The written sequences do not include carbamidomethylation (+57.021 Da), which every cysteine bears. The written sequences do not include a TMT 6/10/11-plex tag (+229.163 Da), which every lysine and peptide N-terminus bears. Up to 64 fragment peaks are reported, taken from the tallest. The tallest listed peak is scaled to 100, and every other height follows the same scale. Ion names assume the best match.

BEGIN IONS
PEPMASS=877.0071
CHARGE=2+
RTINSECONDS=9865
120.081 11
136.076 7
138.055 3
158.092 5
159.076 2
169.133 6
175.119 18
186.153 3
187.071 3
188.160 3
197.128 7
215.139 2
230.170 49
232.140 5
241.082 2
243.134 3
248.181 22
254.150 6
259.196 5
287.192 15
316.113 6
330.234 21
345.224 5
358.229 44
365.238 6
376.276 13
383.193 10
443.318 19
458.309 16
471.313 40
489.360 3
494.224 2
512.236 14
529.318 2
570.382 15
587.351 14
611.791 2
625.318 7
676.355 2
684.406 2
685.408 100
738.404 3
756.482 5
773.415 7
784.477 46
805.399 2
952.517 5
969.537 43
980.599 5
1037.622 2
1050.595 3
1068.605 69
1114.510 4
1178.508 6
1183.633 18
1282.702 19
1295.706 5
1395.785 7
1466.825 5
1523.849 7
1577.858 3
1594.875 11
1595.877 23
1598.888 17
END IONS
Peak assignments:
mz,ion
175.119,y_1 +R
232.140,y_2 +G
345.224,y_3 +L
458.309,y_4 +L
587.351,y_5 +E
773.415,y_7 +GE
969.537,y_9 +PV
1068.605,y_10 +V
1183.633,y_11 +D
1282.702,y_12 +V
1395.785,y_13 +I
1466.825,y_14 +A
287.192,b_1 +G
358.229,b_2 +A
471.313,b_3 +I
570.382,b_4 +V
685.408,b_5 +D
784.477,b_6 +V
980.599,b_8 +PV
1037.622,b_9 +G
1295.706,b_11 +EE
158.092,y_1-NH3
952.517,y_9-NH3
1050.595,y_10-H2O
259.196,a_1
330.234,a_2
443.318,a_3
756.482,a_6
159.076,internal GE-CO
169.133,internal VP-CO
187.071,internal GE
197.128,internal VP
215.139,internal EL-CO
243.134,internal EL
254.150,internal PVG
316.113,internal GEE
383.193,internal PVGE
512.236,internal PVGEE
625.318,internal PVGEEL
230.170,tag ion
Suggested sequence: GAIVDVPVGEELLGR
Est. probability: 99%
Elemental formula: C75[13C]4H134N19[15N]O24
Error: +0.7 ppm
Bonds covered: 13 of 14
Species: Homo sapiens
Measured neutral mass: 1752.000 Da
Termini: one end was not made by the enzyme
Residues the ladder does not order: P7-V8

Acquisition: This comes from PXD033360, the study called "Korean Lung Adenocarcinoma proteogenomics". The sample material stems from Homo sapiens. Conditions of this sample: material: lung tissue; clinical group: never-smoker lung adenocarcinoma without EGFR or ALK alteration; extract: tryptic peptides, high-pH reversed-phase fraction, global proteome; fraction: 10. Proteolytic enzyme: trypsin. Fragmentation was carried out by HCD, with Q Exactive as the instrument.